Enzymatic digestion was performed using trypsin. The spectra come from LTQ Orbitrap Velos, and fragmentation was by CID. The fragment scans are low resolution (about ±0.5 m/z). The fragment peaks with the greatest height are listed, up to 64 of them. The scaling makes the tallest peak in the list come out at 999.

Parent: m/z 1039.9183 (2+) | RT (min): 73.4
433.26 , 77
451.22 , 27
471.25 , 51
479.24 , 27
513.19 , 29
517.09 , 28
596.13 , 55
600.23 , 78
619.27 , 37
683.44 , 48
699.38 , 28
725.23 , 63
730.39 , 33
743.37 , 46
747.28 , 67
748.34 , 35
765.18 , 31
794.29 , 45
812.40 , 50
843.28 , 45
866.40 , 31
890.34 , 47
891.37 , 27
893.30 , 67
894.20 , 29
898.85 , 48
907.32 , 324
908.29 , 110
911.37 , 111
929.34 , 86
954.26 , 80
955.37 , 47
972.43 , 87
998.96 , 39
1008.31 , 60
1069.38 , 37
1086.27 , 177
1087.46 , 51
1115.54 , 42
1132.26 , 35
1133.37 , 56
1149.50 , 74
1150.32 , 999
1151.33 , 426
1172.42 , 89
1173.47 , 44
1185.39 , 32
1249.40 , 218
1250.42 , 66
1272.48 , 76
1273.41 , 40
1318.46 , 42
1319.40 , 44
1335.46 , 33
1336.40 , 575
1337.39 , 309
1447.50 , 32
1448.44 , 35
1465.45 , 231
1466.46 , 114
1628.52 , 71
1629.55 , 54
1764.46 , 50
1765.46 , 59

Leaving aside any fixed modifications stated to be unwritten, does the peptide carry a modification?
Yes, as follows: carbamidomethylation on C11, oxidation on M12, carbamidomethylation on C16 and a heavy SILAC label on K17.

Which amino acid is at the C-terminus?
That is lysine (K).

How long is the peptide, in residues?
A total of 17 residues.

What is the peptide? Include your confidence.
TYADYESVNEC[+57.0215]M[+15.9949]EGVC[+57.0215]K[+8.0142]
Assignment confidence: very strong
Next best: none in contention

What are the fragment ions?
b4 (451.22), y4 (471.25), b5-H2O (596.13), y5 (600.23), b6-H2O (725.23), y6 (747.28), y6 13C (748.34), y7-NH3 (890.34), y7-NH3 13C (891.37), y7 (907.32), y7 13C (908.29), b8-H2O (911.37), b8 (929.34), y9-H2O (1132.26), y9-NH3 (1133.37), y9 (1150.32), y9 13C (1151.33), b10 (1172.42), b10 13C (1173.47), y10 (1249.40), y10 13C (1250.42), y11-H2O (1318.46), y11-NH3 (1319.40), y11 (1336.40), y11 13C (1337.39), y12-H2O (1447.50), y12-NH3 (1448.44), y12 (1465.45), y12 13C (1466.46), y13 (1628.52), y13 13C (1629.55), b15 (1764.46), b15 13C (1765.46)

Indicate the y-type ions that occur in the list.
y4, y5, y6, y7, y9, y10, y11, y12 and y13.